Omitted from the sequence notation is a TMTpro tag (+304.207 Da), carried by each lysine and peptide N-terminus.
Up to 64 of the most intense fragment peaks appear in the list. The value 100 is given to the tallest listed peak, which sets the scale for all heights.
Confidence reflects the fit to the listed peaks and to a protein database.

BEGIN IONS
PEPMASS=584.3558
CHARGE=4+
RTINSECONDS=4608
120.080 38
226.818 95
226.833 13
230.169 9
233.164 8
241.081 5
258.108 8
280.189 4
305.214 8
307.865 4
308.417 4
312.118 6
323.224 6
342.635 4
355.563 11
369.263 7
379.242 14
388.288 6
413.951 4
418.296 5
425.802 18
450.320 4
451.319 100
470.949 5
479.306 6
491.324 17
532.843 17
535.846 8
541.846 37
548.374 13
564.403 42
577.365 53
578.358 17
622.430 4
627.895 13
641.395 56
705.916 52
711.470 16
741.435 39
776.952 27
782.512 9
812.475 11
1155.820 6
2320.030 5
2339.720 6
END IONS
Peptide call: KIMTAQEAAAFIK (0.99)
Chemical formula: C88[13C]21H183N19[15N]6O27S
Theoretical neutral mass: 2333.3963 Da
Share of listed intensity explained: 66%
Protein match: Acetyl-CoA hydrolase/transferase family protein (Bd1620, Q6MMK7)
What each peak is: {"120.080": "immonium F", "258.108": "internal QE", "305.214": "cleaved tag", "369.263": "b1++", "425.802": "b2++", "451.319": "y1", "491.324": "b3++", "532.843": "b4-H2O++", "541.846": "b4++", "564.403": "y2", "577.365": "b5++", "641.395": "b6++", "705.916": "b7++", "711.470": "y3", "741.435": "b8++", "776.952": "b9++", "782.512": "y4", "812.475": "b10++"}

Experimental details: This sample is of Bdellovibrio bacteriovorus HD100 origin. Proteolytic enzyme: trypsin. Instrument | Orbitrap Fusion Lumos.